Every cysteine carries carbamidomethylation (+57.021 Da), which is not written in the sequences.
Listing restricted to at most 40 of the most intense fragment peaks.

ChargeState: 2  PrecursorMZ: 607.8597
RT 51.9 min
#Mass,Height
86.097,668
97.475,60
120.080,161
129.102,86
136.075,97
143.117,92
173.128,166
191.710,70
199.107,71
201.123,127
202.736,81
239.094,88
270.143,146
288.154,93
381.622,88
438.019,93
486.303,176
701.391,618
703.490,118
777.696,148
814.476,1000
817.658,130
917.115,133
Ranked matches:
* LSSILNTPTIR (confidence 99%)
Precursor mass error: +1.5 ppm
Share of listed intensity explained: 68%
Bond coverage: 5 of 10
Precursor neutral mass: 1213.705 Da
Annotation:
m/z 814.476: y7
m/z 86.097: immonium L/I
m/z 701.391: y6
m/z 486.303: y4
m/z 173.128: a2
m/z 270.143: b3-18
m/z 201.123: b2
m/z 288.154: b3
m/z 199.107: internal TP

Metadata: Sampled organism(s): Paramecium tetraurelia. Digestion: trypsin. Mass spectrometer: timsTOF Pro 2.